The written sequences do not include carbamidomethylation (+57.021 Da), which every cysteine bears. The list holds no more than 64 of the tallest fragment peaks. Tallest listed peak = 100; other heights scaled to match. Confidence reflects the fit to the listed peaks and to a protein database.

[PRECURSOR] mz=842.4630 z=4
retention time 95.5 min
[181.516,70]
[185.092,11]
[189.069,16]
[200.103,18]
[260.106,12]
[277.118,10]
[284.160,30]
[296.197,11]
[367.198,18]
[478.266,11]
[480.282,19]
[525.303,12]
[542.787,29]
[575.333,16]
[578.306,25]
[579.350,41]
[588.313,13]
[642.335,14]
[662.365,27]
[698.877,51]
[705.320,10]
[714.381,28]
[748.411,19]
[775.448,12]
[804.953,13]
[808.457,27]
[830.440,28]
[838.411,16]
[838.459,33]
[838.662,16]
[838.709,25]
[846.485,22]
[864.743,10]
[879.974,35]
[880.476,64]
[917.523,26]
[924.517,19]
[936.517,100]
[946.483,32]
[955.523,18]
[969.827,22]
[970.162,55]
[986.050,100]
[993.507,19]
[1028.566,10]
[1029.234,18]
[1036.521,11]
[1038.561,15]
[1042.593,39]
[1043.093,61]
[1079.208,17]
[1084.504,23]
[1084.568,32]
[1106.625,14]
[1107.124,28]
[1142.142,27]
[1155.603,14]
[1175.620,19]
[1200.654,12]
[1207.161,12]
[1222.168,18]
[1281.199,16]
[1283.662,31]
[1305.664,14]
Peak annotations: 367.198 (y3 +GYK), 714.381 (y6 +FTV), 924.517 (y8 +PI), 1038.561 (y9 +N), 1175.620 (y10 +H), 588.313 (y10^2), 830.440 (y14^2), 879.974 (y15^2 +V), 936.517 (y16^2 +I), 986.050 (y17^2 +V), 1042.593 (y18^2 +L), 1106.625 (y19^2 +Q), 1142.142 (y20^2 +A), 1028.566 (y27^3), 185.092 (b2 +SP), 284.160 (b3 +V), 480.282 (b5 +PV), 579.350 (b6 +V), 808.457 (b8 +TQ), 955.523 (b9 +F), 1084.568 (b10 +E), 1155.603 (b11 +A), 1283.662 (b12 +Q), 1222.168 (b22^2), 200.103 (int. AQ), 277.118 (int. FE), 296.197 (int. VPV), 525.303 (int. PVVTQ), 880.476 (y15^2 iso1), 1043.093 (y18^2 iso1), 1107.124 (y19^2 iso1)
Best match: SPVPVVTQFEAQLVIVELLEHNPIFTVGYK
Certainty: 55%
Alternatives: PSVPVVTQFEAQLVIVELLEHNPIFTVGYK [45%]
These differ by one swap of neighbours.

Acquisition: The specimen is from Chlamydomonas reinhardtii. Experimental condition: strain: CC-4422 (dhc1b-3, mt+); genotype: dhc1b-3 temperature-sensitive dynein-2 heavy chain mutant; material: cilia; treatment: 34 °C for 10 hours, in situ DSSO cross-linking; medium: Tris-acetate-phosphate (TAP); extract: DSSO cross-linked peptides, size exclusion chromatography fraction; fraction: SEC B2. The proteins underwent trypsin digestion. Acquired on Orbitrap Eclipse.